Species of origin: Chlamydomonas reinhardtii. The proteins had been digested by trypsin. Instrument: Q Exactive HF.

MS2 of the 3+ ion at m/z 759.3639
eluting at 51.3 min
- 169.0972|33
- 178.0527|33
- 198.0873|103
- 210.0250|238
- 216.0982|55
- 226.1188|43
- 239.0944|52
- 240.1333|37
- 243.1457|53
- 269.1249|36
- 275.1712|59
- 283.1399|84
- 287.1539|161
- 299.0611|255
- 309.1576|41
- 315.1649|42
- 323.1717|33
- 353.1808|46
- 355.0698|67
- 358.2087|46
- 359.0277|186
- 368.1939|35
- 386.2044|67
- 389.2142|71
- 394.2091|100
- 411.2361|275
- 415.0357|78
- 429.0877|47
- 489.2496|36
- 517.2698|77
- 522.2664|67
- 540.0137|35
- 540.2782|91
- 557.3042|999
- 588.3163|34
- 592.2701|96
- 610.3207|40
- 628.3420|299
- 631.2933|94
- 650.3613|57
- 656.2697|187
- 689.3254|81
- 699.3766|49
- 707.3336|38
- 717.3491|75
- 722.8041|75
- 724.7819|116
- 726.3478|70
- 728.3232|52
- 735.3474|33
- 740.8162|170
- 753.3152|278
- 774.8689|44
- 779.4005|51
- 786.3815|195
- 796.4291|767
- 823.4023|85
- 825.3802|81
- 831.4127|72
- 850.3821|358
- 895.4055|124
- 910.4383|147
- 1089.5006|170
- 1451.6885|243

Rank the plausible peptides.
1. GSAVAMGGPPPPQAM[+15.9949]DPAAPANKQ (99%)

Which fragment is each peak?
y5 = 557.3042, y8 = 796.4291, y6 = 628.3420, int. PANK = 411.2361, y14 = 1451.6885, int. PPQAM[+15.9949]D = 656.2697, b3-H2O = 198.0873, int. PPQA = 394.2091, b8 = 631.2933, y5-NH3 = 540.2782, y16²⁺ = 823.4023, int. PAN = 283.1399, b10 = 825.3802, y14-H2O²⁺ = 717.3491, y3 = 389.2142, y14²⁺ = 726.3478, b5 = 386.2044, int. PAAPAN = 522.2664, y2 = 275.1712, b3 = 216.0982, int. NK = 243.1457, y8-NH3 = 779.4005, y7 = 699.3766, a5 = 358.2087, y15²⁺ = 774.8689, int. PQ = 226.1188, b4 = 315.1649, int. GGPP = 309.1576, int. PAA = 240.1333, b5-H2O = 368.1939, int. PPPPQA = 588.3163, int. PPQ = 323.1717, int. PA = 169.0972

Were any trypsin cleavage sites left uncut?
The enzyme failed to cut after K23, giving a count of 1.

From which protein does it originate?
Detergent resistant membrane protein-2 (Q1ALD6), residues 128 to 151; number of other genes with the same peptide: 1.

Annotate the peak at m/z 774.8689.
For m/z 774.8689, the assignment is y15²⁺: the last 15 residues (PPPQAMDPAAPANKQ), charge 2+.